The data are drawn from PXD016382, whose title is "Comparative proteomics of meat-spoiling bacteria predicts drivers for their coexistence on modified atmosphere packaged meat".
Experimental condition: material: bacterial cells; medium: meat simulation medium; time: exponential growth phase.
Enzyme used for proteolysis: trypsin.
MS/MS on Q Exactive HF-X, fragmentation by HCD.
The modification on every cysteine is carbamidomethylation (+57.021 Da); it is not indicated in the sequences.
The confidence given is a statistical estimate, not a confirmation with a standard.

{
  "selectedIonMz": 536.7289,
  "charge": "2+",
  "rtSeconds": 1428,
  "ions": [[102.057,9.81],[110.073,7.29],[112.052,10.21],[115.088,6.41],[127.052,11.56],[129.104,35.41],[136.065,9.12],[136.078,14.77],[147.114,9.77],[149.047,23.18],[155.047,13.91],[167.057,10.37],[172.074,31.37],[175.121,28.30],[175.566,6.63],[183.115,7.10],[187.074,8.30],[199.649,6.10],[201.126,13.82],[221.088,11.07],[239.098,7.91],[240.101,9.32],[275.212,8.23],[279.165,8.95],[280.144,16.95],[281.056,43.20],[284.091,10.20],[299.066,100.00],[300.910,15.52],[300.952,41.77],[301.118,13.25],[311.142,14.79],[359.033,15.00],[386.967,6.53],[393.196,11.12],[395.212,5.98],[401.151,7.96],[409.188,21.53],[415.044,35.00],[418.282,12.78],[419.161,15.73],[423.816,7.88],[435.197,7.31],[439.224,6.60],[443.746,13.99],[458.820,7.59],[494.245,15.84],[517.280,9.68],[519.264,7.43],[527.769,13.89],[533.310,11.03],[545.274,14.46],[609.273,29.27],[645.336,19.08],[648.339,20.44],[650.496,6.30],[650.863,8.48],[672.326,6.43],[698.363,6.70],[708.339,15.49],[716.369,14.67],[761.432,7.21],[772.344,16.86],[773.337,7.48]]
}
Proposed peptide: GNEYDTAM[Oxidation]R
Posterior probability: 99%
Formula: C42H65N13O18S
Error: +13.2 ppm
Matched intensity: 23%
Backbone bonds with an ion: 6 of 8
Protein: Lipoprotein (RAK27_10515, A0AAW9K2Y8)
Order taken from the database: G1-N2, A7-M8
Annotated peaks: 102.057 is imm(E); 136.078 is imm(Y); 155.047 is b2-NH3; 172.074 is b2; 175.121 is y1; 284.091 is b3-NH3; 301.118 is b3; 393.196 is y3; 494.245 is y4; 545.274 is y5-CH4SO; 609.273 is y5; 708.339 is y6-CH4SO; 772.344 is y6